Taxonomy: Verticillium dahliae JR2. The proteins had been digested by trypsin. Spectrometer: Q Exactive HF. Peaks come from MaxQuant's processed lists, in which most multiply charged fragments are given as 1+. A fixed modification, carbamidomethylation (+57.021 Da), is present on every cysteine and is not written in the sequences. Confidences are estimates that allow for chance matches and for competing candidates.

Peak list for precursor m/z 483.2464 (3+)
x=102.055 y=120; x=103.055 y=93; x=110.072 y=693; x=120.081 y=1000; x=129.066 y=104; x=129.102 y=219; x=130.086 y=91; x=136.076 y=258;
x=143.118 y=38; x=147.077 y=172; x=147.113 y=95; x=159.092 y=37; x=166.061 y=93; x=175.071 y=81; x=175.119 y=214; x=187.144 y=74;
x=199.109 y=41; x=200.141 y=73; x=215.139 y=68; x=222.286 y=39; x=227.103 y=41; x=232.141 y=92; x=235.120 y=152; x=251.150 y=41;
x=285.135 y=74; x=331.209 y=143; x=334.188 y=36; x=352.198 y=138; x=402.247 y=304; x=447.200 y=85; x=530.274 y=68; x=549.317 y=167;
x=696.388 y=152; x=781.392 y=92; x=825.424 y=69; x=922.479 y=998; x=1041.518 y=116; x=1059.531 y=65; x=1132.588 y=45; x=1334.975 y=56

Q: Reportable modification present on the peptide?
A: None.

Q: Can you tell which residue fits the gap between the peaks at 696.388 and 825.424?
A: The spacing of 129.036 matches glutamate (E), whose residue mass is 129.043.

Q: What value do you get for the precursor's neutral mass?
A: That works out to 1446.717 Da: (m/z − 1.00728) × 3.

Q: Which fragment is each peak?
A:
ion	m/z
y1	175.119
y2	232.141
y3	331.209
y4	402.247
y5	549.317
y6	696.388
y7	825.424
y8	922.479
y9	1059.531
y9++	530.274
b2	175.071
y9-H2O	1041.518
a2	147.077
internal TI-CO	187.144
internal PE-CO	199.109
internal TI	215.139
internal PE	227.103
internal HP	235.120
internal IH	251.150
internal TIH-H2O	334.188
internal TIH	352.198
imm E	102.055
imm H	110.072
imm F	120.081

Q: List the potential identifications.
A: SSTIHPEFFAVGR
Match confidence: probable

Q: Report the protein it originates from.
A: EDC4-like protein pdc1 beta-propeller domain-containing protein (VDGE_07102, A0A444S1U3), residues 666 to 678; number of other genes with the same peptide: 1.